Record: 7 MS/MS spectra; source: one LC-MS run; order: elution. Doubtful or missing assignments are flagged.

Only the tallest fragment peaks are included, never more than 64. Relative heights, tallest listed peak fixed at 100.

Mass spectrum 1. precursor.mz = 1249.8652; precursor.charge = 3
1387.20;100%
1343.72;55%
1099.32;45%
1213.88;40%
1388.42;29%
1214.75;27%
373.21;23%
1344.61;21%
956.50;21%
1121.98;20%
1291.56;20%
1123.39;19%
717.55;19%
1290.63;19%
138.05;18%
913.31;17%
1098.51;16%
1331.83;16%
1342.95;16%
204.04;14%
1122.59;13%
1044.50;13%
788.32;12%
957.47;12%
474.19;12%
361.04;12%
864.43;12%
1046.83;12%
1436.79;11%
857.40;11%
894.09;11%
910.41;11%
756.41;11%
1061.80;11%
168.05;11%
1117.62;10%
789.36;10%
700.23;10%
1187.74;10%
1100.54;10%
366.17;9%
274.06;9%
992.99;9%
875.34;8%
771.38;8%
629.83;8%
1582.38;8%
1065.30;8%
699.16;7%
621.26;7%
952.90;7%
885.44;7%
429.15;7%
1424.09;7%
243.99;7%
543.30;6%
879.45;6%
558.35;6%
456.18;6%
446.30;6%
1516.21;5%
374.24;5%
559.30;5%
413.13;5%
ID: ASSDLDQASVSPSEEDSESPSESEKTSDQDFTPEK selected as M+2
Match confidence: 65%
Also possible: ASSDLDQASVSPSEEDSESPSESEKTSDQ[Deamidated]DFTPEK selected as M+1, probability 25%
A deamidated peptide is hard to tell from a heavier isotope of the unmodified one.
Protein match: Hepatoma-derived growth factor-related protein 2 (Hdgfl2, Q3UMU9)
Location: 173-207
Taxon: Mus musculus
Matched peaks (top candidate): 361.04 -> b4 | 373.21 -> y3 | 374.24 -> y3 13C | 446.30 -> a5 | 474.19 -> y4 or b5 | 621.26 -> y5 | 699.16 -> b7-H2O | 700.23 -> b7-NH3 | 756.41 -> y13^2 | 771.38 -> b8-NH3 | 788.32 -> b8 | 857.40 -> b9-H2O or y23-H2O^3 | 864.43 -> y7 | 875.34 -> b9 | 956.50 -> y17^2 or b10-H2O | 1044.50 -> b21-H2O^2 or b11-NH3 | 1121.98 -> y20^2 | 1342.95 -> y24^2

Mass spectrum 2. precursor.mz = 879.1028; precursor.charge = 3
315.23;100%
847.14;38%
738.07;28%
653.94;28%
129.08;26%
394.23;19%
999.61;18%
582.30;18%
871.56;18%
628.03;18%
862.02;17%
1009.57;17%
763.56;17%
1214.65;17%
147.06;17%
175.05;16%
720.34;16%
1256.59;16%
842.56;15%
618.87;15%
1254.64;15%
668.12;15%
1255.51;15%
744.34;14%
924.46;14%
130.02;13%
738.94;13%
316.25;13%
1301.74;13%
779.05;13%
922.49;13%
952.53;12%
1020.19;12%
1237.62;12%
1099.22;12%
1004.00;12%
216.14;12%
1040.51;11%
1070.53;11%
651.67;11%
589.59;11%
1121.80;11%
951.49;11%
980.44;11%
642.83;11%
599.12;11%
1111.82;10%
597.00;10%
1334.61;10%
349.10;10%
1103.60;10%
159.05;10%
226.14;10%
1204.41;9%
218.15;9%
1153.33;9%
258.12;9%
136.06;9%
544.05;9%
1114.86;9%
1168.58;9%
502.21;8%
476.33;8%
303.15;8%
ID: KPPAPPSPVQSQSPSTNWS[Phospho]PAVPAK
Match confidence: 70%
Also possible: KPPAPPSPVQSQS[Phospho]PSTNWSPAVPAK, probability 15%; KPPAPPSPVQSQSPS[Phospho]TNWSPAVPAK, probability 5%
The peaks do not settle the modification site.
Protein match: Serine/arginine repetitive matrix protein 1 (Srrm1, Q52KI8)
Location: 804-828
Taxon: Mus musculus
Matched peaks (top candidate): 129.08 -> y1-H2O | 147.06 -> y1 | 159.05 -> Imm-W | 218.15 -> y2 | 226.14 -> b2 | 315.23 -> y3 | 394.23 -> b4 | 544.05 -> b11^2 | 582.30 -> y6 | 618.87 -> y12-H3PO4^2 | 651.67 -> b13^2 | 668.12 -> y12^2 | 871.56 -> b9 | 951.49 -> y9-H3PO4 | 999.61 -> b10 | 1121.80 -> y21^2 | 1214.65 -> b12 | 1237.62 -> y11 | 1301.74 -> b13 | 1334.61 -> y12

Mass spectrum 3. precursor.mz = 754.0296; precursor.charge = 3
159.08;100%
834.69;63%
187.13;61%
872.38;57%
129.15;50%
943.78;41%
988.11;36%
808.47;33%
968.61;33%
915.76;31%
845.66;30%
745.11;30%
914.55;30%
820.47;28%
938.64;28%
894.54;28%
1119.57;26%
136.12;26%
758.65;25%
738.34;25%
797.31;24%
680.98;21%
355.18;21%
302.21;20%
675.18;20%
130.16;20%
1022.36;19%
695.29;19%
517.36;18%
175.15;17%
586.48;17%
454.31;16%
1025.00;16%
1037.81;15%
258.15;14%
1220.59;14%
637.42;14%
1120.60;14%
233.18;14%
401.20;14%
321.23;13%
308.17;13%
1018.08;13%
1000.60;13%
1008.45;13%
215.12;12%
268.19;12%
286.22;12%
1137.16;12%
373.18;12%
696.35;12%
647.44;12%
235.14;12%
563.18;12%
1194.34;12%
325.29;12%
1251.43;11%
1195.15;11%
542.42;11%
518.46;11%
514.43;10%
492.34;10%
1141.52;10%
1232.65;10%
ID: EENGLHTRAENPHGEIYHR selected as M+1
Match confidence: 40%
Also possible: EGVSLTM[Oxidation]VLSTHHHWDHTR selected as M+1, probability 10%
The fragments do not clearly separate these candidates.
Matched peaks (top candidate): 136.12 -> Imm-Y | 175.15 -> y1 | 187.13 -> b3^2 | 355.18 -> b3-H2O | 373.18 -> b3 | 675.18 -> b12^2 | 915.76 -> y15^2 | 943.78 -> y16^2 | 1008.45 -> y8 or b9 | 1251.43 -> b11 or y10

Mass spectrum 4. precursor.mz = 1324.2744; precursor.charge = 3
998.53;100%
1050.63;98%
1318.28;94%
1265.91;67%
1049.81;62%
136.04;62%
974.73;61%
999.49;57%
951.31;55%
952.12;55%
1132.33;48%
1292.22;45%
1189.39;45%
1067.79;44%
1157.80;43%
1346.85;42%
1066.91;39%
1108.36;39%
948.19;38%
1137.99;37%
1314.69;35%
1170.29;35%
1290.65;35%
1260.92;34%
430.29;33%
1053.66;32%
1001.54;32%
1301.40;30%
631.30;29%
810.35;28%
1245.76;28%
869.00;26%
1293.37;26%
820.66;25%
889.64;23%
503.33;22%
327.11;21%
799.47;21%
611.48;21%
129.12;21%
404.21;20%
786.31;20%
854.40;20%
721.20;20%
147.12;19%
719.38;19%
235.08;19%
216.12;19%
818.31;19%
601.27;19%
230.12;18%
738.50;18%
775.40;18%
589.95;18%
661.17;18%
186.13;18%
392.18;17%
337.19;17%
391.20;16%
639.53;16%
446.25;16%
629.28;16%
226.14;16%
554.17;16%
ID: IRQPSIDLTDDDQTSSVPHSAISDIMSSDQETYSCK selected as M+1
Match confidence: 85%
Also possible: -
Modifications: none
Elemental formula: C163H261N45O66S2
Protein match: Centrosomal protein of 170 kDa (Cep170, Q6A065)
Location: 1004-1039
Taxon: Mus musculus
Matched peaks: 129.12 -> y1-H2O | 136.04 -> Imm-Y | 147.12 -> y1 | 337.19 -> y3 | 601.27 -> y5 | 810.35 -> b7 | 889.64 -> y16^2 | 1001.54 -> y18^2 | 1049.81 -> y19^2 | 1053.66 -> b19^2 | 1132.33 -> b21^2 | 1157.80 -> b32^3 | 1189.39 -> b22^2 | 1301.40 -> y24^2 | 1318.28 -> prec-H2O^3 | 1346.85 -> b25^2

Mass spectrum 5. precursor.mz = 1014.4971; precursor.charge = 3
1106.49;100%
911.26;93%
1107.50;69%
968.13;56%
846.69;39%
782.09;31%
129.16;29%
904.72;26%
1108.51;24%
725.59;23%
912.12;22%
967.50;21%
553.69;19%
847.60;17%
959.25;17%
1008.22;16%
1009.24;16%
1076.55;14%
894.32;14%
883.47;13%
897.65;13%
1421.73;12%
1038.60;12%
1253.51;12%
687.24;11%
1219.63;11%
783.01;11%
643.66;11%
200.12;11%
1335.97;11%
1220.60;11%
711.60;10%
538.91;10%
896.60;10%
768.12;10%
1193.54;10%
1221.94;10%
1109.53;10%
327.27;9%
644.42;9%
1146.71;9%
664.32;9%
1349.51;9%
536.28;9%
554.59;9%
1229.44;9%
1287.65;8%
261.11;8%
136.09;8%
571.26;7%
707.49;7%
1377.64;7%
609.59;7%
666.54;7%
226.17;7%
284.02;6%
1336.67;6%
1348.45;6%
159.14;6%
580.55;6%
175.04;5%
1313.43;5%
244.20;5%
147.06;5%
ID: NHFHQS[Phospho]FKLSDNKGTARPISFPSFAK
Match confidence: 95%
Also possible: -
Modifications: phosphorylation on S6
Elemental formula: C135H202N39O40P
Matched peaks: 129.16 -> y1-H2O | 147.06 -> y1 | 200.12 -> b3^2 or y2-H2O | 536.28 -> b4 | 553.69 -> b8^2 | 664.32 -> b5 | 711.60 -> b11^2 | 896.60 -> y8 | 911.26 -> b15^2 | 968.13 -> y18^2 | 1106.49 -> b8 or y20^2 | 1219.63 -> b9 | 1253.51 -> y22^2 | 1313.43 -> y23-H2O^2 | 1421.73 -> b11

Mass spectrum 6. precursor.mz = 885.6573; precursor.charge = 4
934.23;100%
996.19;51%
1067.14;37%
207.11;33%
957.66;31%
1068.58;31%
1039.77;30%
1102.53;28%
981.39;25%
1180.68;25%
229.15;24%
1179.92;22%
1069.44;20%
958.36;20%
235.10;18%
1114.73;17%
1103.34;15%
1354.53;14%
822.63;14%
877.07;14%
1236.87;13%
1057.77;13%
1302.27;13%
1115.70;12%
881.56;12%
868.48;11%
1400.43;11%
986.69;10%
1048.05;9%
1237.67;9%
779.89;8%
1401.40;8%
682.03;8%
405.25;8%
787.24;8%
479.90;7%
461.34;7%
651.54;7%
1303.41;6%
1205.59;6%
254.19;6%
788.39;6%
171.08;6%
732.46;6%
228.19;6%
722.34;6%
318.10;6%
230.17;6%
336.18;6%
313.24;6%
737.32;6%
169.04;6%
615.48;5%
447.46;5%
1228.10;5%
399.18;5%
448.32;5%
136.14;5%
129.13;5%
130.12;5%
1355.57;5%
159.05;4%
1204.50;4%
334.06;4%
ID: SFTSMDAPVMIMNGKDEMHDVEDELAQRVSR selected as M+1
Match confidence: 95%
Also possible: -
Modifications: none
Elemental formula: C146H236N42O52S4
Protein match: Gamma-adducin (Add3, Q9QYB5)
Location: 618-648
Taxon: Mus musculus
Matched peaks: 207.11 -> a2 | 235.10 -> b2 | 318.10 -> b3-H2O | 336.18 -> b3 | 479.90 -> y8^2 | 651.54 -> y11^2 | 722.34 -> b7-H2O | 779.89 -> b21^3 | 787.24 -> y20^3 | 822.63 -> b22^3 | 868.48 -> y22^3 | 934.23 -> y24^3 | 957.66 -> y25^3 | 958.36 -> y8 | 996.19 -> y26^3 | 1039.77 -> y27^3 | 1057.77 -> y18^2 | 1067.14 -> b10 | 1068.58 -> y28^3 | 1102.53 -> y29^3 | 1114.73 -> y19^2 | 1179.92 -> y20^2 | 1236.87 -> y21^2 | 1302.27 -> y22^2 | 1400.43 -> y24^2

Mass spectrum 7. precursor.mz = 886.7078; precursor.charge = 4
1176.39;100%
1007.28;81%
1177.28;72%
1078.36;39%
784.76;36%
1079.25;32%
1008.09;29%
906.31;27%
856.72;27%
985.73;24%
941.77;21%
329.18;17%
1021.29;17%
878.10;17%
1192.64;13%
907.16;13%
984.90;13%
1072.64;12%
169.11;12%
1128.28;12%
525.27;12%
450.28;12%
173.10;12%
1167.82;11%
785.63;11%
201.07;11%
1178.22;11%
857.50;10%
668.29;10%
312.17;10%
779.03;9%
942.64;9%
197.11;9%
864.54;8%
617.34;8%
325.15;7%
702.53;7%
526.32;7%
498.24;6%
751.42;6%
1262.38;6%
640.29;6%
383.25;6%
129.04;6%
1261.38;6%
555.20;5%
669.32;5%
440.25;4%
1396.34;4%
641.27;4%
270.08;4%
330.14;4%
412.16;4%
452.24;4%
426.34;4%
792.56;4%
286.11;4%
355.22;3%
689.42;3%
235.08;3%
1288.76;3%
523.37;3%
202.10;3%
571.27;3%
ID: TVQPVPMGPDGLPVDASAVSNNYIQTLGRDFRK selected as M+1
Match confidence: 30%
Also possible: TVQPVPMGPDGLPVDASAVSNN[Deamidated]YIQTLGRDFRK, probability 25%; TVQPVPMGPDGLPVDASAVSN[Deamidated]NYIQTLGRDFRK, probability 25%; TVQPVPMGPDGLPVDASAVSNNYIQ[Deamidated]TLGRDFRK, probability 5%
Matched peaks (top candidate): 129.04 -> y1-H2O | 173.10 -> a2 | 201.07 -> b2 | 286.11 -> y2-NH3 | 312.17 -> b3-NH3 | 329.18 -> b3 | 426.34 -> b4 | 450.28 -> y3 | 525.27 -> b5 | 617.34 -> y10^2 | 784.76 -> y21^3 | 856.72 -> y14^2 | 941.77 -> y16^2 | 984.90 -> y17^2 | 1007.28 -> y28^3 | 1078.36 -> y19^2 | 1176.39 -> y21^2 | 1192.64 -> b12 | 1261.38 -> y23^2

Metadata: Organism(s): Mus musculus. Sample conditions: strain: TX1072 female embryonic stem cell line or derived clone; material: embryonic stem cell nuclear extract; extract: anti-FLAG immunoprecipitation, on-bead digest. The digest was prepared with trypsin. Fragmentation by HCD; spectra measured on Orbitrap Fusion. The fragment scans are low resolution (about ±0.5 m/z).